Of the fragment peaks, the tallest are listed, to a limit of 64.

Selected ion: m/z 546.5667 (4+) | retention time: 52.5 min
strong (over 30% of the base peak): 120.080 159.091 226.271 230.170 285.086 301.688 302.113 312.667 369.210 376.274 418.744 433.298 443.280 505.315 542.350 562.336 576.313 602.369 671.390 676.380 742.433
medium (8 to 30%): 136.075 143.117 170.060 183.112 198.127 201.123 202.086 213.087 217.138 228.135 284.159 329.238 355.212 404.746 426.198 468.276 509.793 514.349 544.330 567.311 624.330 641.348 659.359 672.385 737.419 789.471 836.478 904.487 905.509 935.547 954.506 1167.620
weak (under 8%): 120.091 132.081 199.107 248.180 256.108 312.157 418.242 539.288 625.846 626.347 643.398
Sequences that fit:
1. (+229.16)-EAHGIVVTDVAFLPEK(+229.16)	confident
Molecular formula: C95[13C]8H165N21[15N]2O28 | Theoretical neutral mass: 2182.2403 Da | Intensity explained: 45% | Bond coverage: 10 of 15 | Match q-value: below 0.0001 | Organism: Homo sapiens | Residues whose order the peaks leave open: E1-H3, T8-D9, A11-L13
What each peak is: 376.274 -> y1; 505.315 -> y2; 602.369 -> y3; 301.688 -> y3++; 567.311 -> b3; 284.159 -> b3++; 624.330 -> b4; 312.667 -> b4++; 369.210 -> b5++; 836.478 -> b6; 418.744 -> b6++; 935.547 -> b7; 468.276 -> b7++; 576.313 -> b9++; 625.846 -> b10++; 904.487 -> b15++; 509.793 -> b8-H2O++; 183.112 -> int. VT-H2O; 201.123 -> int. VT; 120.080 -> immonium F; 230.170 -> tag ion; 626.347 -> b10++ 13C

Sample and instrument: Sampled organism(s): Homo sapiens. Sample details: strain: SaOS-2; material: osteosarcoma cells; tmt mix: MST4 overexpression and empty vector control, three replicates each. Digestion of the proteins employed trypsin. MS2 spectra: HCD, acquired on Orbitrap Fusion.